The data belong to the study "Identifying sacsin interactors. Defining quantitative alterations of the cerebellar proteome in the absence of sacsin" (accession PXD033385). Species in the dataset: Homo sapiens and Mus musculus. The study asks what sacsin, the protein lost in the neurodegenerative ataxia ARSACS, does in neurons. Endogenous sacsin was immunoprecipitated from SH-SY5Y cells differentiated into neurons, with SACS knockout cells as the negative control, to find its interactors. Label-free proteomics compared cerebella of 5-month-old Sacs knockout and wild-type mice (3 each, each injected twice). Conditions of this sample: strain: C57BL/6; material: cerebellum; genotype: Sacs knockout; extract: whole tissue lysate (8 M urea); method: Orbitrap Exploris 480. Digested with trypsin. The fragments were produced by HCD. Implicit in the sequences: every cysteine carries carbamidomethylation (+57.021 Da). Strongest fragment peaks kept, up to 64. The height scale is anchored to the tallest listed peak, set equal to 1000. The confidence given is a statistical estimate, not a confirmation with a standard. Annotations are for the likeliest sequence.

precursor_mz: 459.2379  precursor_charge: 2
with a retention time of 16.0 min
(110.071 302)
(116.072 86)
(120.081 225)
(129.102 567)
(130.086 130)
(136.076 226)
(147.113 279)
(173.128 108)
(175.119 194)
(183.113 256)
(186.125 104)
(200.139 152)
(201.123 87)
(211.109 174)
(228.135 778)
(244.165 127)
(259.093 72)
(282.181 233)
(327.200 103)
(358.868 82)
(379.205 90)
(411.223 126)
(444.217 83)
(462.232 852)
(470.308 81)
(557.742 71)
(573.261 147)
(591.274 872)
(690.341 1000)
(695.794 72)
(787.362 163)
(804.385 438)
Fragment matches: 175.119: y1; 462.232: y4; 591.274: y5; 690.341: y6; 804.385: y7; 228.135: b2; 327.200: b3; 444.217: y4-H2O; 573.261: y5-H2O; 787.362: y7-NH3; 211.109: b2-NH3; 200.139: a2
ID: LNVEGTER
Probability: 0.99
Calculated monoisotopic mass: 916.4614 Da
Precursor error: -0.2 ppm
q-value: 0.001
Order not fixed by the main ion series: G5-E7